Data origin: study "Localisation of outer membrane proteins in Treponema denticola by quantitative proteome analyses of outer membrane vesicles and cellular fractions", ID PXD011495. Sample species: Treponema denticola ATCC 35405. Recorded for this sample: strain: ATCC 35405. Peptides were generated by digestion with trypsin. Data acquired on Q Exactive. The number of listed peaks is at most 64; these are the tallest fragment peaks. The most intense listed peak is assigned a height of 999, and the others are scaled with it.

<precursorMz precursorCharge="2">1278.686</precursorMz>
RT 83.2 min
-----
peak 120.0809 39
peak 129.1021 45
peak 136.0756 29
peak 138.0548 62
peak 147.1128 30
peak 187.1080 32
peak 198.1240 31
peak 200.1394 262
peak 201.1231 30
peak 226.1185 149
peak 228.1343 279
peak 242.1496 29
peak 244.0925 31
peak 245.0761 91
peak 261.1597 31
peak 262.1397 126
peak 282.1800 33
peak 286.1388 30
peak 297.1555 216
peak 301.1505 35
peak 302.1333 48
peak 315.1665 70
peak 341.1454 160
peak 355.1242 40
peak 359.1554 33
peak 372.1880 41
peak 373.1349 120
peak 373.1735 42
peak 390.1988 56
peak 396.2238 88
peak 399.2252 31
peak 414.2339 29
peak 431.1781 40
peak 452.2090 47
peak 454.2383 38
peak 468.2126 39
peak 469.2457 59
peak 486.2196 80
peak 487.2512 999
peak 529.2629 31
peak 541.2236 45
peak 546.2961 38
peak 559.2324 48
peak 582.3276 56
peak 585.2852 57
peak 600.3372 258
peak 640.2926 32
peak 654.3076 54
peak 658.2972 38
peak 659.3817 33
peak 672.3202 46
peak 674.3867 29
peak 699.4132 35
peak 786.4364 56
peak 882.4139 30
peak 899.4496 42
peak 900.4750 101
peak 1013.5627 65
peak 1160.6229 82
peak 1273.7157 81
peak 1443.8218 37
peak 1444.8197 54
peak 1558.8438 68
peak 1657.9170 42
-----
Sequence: NISVDEQLVDGILFLNSVLPQDK (prob. 99%)
Formula: C114H186N28O38; Bonds covered: 17 of 22; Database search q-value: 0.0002; Taxon: Treponema denticola; Observed mass: 2555.357 Da
Annotation:
-----
peak 120.0809 39 F immonium
peak 129.1021 45 y1-H2O
peak 136.0756 29 none
peak 138.0548 62 none
peak 147.1128 30 y1
peak 187.1080 32 internal-SV
peak 198.1240 31 internal-PQ-CO
peak 200.1394 262 a2
peak 201.1231 30 internal-IS
peak 226.1185 149 internal-PQ
peak 228.1343 279 b2
peak 242.1496 29 internal-QL
peak 244.0925 31 internal-QD
peak 245.0761 91 internal-DE
peak 261.1597 31 internal-LF
peak 262.1397 126 y2
peak 282.1800 33 none
peak 286.1388 30 internal-DGI
peak 297.1555 216 b3-H2O
peak 301.1505 35 internal-NSV
peak 302.1333 48 internal-SVD
peak 315.1665 70 b3
peak 341.1454 160 internal-PQD
peak 355.1242 40 internal-DEQ-H2O
peak 359.1554 33 none
peak 372.1880 41 y3-H2O
peak 373.1349 120 internal-DEQ
peak 373.1735 42 y3-NH3
peak 390.1988 56 y3
peak 396.2238 88 b4-H2O
peak 399.2252 31 internal-DGIL
peak 414.2339 29 b4
peak 431.1781 40 internal-SVDE
peak 452.2090 47 none
peak 454.2383 38 none
peak 468.2126 39 none
peak 469.2457 59 y4-H2O
peak 486.2196 80 internal-DEQL
peak 487.2512 999 y4
peak 529.2629 31 b5
peak 541.2236 45 none
peak 546.2961 38 none
peak 559.2324 48 none
peak 582.3276 56 y5-H2O
peak 585.2852 57 none
peak 600.3372 258 y5
peak 640.2926 32 b6-H2O
peak 654.3076 54 none
peak 658.2972 38 none
peak 659.3817 33 none
peak 672.3202 46 none
peak 674.3867 29 none
peak 699.4132 35 none
peak 786.4364 56 y7
peak 882.4139 30 b8-NH3
peak 899.4496 42 b8
peak 900.4750 101 y8
peak 1013.5627 65 y9
peak 1160.6229 82 y10
peak 1273.7157 81 y11
peak 1443.8218 37 y13
peak 1444.8197 54 y13 isotope
peak 1558.8438 68 y14
peak 1657.9170 42 y15
-----